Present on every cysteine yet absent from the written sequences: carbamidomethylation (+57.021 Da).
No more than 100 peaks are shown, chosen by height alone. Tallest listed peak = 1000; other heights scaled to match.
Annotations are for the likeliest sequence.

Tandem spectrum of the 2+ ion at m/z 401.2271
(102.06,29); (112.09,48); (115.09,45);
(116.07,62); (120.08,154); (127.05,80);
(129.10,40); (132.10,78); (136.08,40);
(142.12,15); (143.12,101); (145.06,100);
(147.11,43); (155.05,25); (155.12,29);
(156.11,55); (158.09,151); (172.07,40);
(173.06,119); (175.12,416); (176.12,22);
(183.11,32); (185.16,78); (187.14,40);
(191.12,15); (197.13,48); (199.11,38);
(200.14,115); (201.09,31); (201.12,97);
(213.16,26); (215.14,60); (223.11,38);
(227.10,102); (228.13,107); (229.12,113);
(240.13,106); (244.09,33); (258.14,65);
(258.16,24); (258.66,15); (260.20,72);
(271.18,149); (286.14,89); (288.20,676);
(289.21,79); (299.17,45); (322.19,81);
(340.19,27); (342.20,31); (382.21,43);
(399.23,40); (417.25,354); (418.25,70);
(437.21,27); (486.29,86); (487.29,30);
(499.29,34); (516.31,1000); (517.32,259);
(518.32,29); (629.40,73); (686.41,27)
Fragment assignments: 175.12 [y1], 288.20 [y2], 417.25 [y3], 516.31 [y4], 286.14 [b3], 158.09 [y1-NH3], 271.18 [y2-NH3], 399.23 [y3-H2O], 499.29 [y4-NH3], 258.14 [a3], 201.12 [internal VE-CO], 229.12 [internal VE], 342.20 [internal VEL], 102.06 [E immonium], 112.09 [R-NH3 immonium], 176.12 [y1 13C], 289.21 [y2 13C], 418.25 [y3 13C], 517.32 [y4 13C], 518.32 [y4 13C2]
Candidate: VDAVELR [80%]; anything else [20%]
Measured neutral mass: 800.440 Da

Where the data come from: Derived from Synechococcus elongatus PCC 7942 = FACHB-805. Recorded for this sample: strain: PCC 7942; material: isolated thylakoid membranes; genotype: wild type; medium: BG11; treatment: growth light (40 µmol photons m-2 s-1); time: 14 days. Enzyme: trypsin. Spectra were acquired on Q Exactive.